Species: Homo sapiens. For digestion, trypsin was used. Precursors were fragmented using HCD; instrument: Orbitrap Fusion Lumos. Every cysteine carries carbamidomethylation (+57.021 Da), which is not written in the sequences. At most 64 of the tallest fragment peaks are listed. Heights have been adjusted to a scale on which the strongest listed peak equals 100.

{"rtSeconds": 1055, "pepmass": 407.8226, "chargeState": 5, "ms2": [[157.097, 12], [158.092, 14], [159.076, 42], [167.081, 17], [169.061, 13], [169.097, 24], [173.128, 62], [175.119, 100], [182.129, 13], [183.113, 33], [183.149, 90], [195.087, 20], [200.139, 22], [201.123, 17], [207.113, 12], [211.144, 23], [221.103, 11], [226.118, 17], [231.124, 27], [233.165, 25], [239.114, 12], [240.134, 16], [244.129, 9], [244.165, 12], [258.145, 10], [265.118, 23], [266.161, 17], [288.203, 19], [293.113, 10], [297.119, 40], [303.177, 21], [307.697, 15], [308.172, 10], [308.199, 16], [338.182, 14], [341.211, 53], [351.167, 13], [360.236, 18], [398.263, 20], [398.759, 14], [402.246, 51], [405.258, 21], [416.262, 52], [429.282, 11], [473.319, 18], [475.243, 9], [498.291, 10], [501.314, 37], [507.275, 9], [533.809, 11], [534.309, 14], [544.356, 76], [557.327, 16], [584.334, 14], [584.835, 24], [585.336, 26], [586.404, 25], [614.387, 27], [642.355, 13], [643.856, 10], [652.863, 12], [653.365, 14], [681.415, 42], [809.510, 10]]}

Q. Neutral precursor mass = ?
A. A neutral mass of 2034.077 Da follows from (m/z − 1.00728) × 5.

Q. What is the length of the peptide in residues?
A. Length: 18 residues.

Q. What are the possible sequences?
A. ASPLFSQHTAADKHKLQR [99%]

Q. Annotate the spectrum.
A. 158.092 (y1-NH3), 159.076 (b2), 175.119 (y1), 226.118 (internal TAA-H2O), 244.129 (internal TAA), 303.177 (y2), 341.211 (y5 2+), 405.258 (y6 2+), 416.262 (y3), 498.291 (y8 2+), 507.275 (y13 3+), 533.809 (y9 2+), 534.309 (y9 2+ isotope), 544.356 (y4), 584.334 (y10 2+), 643.856 (y11-H2O 2+), 652.863 (y11 2+), 653.365 (y11 2+ isotope), 681.415 (y5), 809.510 (y6)